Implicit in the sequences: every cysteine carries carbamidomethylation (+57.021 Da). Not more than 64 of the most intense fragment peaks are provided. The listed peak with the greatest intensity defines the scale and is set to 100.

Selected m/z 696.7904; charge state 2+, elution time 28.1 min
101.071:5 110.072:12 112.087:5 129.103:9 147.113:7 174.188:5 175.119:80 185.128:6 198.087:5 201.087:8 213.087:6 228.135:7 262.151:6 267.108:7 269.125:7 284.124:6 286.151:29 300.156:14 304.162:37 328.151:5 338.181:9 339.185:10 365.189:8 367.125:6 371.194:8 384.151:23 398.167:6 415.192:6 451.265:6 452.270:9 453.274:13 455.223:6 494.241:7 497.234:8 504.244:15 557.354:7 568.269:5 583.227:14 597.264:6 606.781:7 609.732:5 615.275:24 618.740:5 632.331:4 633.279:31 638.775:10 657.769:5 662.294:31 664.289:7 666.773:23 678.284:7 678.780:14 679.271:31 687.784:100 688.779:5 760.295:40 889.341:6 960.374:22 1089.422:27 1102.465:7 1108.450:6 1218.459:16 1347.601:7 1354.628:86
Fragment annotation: {"175.119": "y1", "304.162": "y2", "504.244": "y4", "633.279": "y5", "583.227": "y9++", "228.135": "b2", "365.189": "b3", "494.241": "b4", "760.295": "b6", "889.341": "b7", "960.374": "b8", "1089.422": "b9", "1218.459": "b10", "609.732": "b10++", "286.151": "y2-H2O", "415.192": "y3-H2O", "615.275": "y5-H2O", "687.784": "p-H2O++", "201.087": "internal-EA", "267.108": "internal-HE", "101.071": "immonium Q", "110.072": "immonium H", "112.087": "immonium R-NH3"}
Putative IDs:
1) VQHELDEAEER + a calcium ion in place of two protons (+37.947 Da) (site open) (90%)

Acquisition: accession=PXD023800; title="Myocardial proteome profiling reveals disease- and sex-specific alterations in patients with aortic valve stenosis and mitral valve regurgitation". The sample comes from Homo sapiens. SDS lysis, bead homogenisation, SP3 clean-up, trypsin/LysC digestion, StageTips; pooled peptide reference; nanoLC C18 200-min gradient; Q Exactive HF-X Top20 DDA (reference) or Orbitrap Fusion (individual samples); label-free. The sample: run type: pooled QC; method: Q Exactive HF-X, label-free data-dependent acquisition, unfractionated. Protein cleavage by trypsin. The spectra were recorded with HCD fragmentation.